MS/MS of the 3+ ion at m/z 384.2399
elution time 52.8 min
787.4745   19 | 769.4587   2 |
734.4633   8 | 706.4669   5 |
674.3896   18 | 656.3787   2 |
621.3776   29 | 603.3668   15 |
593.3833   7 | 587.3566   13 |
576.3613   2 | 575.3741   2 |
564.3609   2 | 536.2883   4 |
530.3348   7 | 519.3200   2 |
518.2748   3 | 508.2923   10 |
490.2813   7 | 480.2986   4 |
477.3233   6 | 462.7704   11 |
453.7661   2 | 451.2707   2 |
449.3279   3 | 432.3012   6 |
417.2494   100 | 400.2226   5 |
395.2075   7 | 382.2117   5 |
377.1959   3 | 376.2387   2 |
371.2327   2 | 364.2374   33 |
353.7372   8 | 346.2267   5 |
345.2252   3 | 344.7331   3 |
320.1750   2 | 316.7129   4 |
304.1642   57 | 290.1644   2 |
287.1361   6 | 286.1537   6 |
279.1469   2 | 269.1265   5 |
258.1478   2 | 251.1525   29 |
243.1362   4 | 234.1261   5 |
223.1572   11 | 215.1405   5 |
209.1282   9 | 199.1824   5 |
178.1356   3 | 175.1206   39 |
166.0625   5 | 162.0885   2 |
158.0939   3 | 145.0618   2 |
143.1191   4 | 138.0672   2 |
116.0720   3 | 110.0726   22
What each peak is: 175.1206 [y1]; 304.1642 [y2]; 417.2494 [y3]; 209.1282 [y3++]; 530.3348 [y4]; 587.3566 [y5]; 674.3896 [y6]; 787.4745 [y7]; 462.7704 [y8++]; 364.2374 [b3]; 477.3233 [b4]; 564.3609 [b5]; 621.3776 [b6]; 734.4633 [b7]; 158.0939 [y1-NH3]; 286.1537 [y2-H2O]; 287.1361 [y2-NH3]; 400.2226 [y3-NH3]; 656.3787 [y6-H2O]; 769.4587 [y7-H2O]; 453.7661 [y8-H2O++]; 346.2267 [b3-H2O]; 603.3668 [b6-H2O]; 199.1824 [a2]; 449.3279 [a4]; 593.3833 [a6]; 706.4669 [a7]; 145.0618 [internal SG]; 215.1405 [internal LE-CO]; 223.1572 [internal LH-CO]; 243.1362 [internal LE]; 251.1525 [internal LH]; 258.1478 [internal LSG]; 371.2327 [internal LSGL]; 395.2075 [internal HLSG]; 451.2707 [internal LHLS]; 110.0726 [Imm-H]
Matches: {"LLHLSGLLER": "almost certain, 99%"}
Chemical formula: C52H91N15O14
Precursor error: +9.4 ppm
From protein: Beta-1,4-glucuronyltransferase 1 (B4GAT1, O43505)
Order not fixed by the main ion series: none

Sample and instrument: Material from Homo sapiens was analysed. Fragmentation was carried out by HCD.